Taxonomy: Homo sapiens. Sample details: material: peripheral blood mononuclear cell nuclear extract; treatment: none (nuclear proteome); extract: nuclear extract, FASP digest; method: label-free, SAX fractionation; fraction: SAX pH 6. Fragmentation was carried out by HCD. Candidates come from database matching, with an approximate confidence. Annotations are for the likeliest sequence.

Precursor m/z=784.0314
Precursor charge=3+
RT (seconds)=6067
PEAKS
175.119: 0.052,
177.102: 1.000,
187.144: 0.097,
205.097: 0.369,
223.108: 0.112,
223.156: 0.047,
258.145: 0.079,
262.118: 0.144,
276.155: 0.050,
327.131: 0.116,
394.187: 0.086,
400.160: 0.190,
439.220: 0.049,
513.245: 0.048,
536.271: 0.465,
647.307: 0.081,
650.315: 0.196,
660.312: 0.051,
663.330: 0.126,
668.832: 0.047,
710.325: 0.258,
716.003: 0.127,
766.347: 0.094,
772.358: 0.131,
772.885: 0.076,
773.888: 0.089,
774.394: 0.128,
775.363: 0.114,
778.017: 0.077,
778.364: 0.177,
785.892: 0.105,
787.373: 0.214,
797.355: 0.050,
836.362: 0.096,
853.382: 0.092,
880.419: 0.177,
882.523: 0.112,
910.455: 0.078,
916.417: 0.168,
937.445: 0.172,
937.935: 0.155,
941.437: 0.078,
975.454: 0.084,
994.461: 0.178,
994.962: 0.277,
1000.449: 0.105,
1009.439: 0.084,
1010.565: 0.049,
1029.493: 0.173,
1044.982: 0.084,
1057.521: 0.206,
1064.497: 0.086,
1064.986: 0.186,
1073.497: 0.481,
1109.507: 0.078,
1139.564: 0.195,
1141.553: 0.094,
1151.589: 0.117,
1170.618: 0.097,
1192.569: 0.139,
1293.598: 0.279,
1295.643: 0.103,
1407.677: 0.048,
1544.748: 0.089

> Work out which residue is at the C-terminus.
Lysine, symbol K.

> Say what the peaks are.
y2+ 276.155, y3+ 439.220, y4+ 536.271, y5+ 650.315, y6+ 787.373, y6++ 394.187, y7+ 916.417, y8+ 1029.493, y9+ 1192.569, y10+ 1293.598, y10++ 647.307, y14++ 880.419, y15++ 937.445, y16++ 994.461, y17++ 1044.982, y18++ 1073.497, y18+++ 716.003, b2+ 205.097, b3+ 262.118, y2-H2O+ 258.145, y18-H2O++ 1064.497, y18-NH3++ 1064.986, a2+ 177.102, p-H2O+++ 778.017, y16++ M+1 994.962

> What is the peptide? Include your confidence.
GFGTNNSEHITYLEHNPYEK
Match confidence: 0.99
Other candidates: none found